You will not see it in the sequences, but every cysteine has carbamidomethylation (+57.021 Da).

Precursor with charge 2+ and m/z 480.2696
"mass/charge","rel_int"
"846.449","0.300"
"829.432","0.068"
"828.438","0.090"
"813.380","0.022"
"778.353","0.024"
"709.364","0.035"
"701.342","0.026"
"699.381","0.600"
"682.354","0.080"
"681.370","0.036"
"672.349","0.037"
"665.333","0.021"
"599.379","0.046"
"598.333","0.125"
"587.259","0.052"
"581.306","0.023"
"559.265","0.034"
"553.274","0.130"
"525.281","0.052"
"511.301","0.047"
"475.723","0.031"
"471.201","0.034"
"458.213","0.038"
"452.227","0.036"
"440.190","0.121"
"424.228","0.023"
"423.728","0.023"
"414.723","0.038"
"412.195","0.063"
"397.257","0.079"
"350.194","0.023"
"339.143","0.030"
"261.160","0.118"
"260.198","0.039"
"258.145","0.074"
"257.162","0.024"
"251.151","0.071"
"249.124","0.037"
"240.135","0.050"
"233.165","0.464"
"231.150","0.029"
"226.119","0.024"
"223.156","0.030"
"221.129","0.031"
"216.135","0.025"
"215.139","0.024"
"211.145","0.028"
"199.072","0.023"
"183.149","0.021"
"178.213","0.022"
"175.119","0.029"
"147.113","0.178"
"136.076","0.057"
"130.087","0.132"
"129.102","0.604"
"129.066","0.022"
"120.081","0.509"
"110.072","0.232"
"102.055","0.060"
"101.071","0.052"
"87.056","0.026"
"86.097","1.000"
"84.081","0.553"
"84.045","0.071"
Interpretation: IVKCPTNK (0.98)
Chemical formula: C41H74N12O12S | Mass error: -2.4 ppm | Measured neutral mass: 958.525 Da | Residues the ladder does not order: V2-C4
Fragment assignments: 147.113 [y1+]; 261.160 [y2+]; 846.449 [y7+]; 423.728 [y7++]; 251.151 [b4++]; 598.333 [b5+]; 699.381 [b6+]; 350.194 [b6++]; 129.102 [y1-H2O+]; 130.087 [y1-NH3+]; 221.129 [y4-H2O++]; 828.438 [y7-H2O+]; 829.432 [y7-NH3+]; 414.723 [y7-H2O++]; 581.306 [b5-NH3+]; 681.370 [b6-H2O+]; 682.354 [b6-NH3+]; 84.081 [immonium K-NH3]; 86.097 [immonium L/I]; 87.056 [immonium N]; 424.228 [y7++ M+1]

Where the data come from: In terms of species, the sample is from Borreliella burgdorferi. Sample details: run type: fraction series; strain: B31-5A4; extract: total proteome, high pH reversed-phase fractionation; fraction: fraction 10.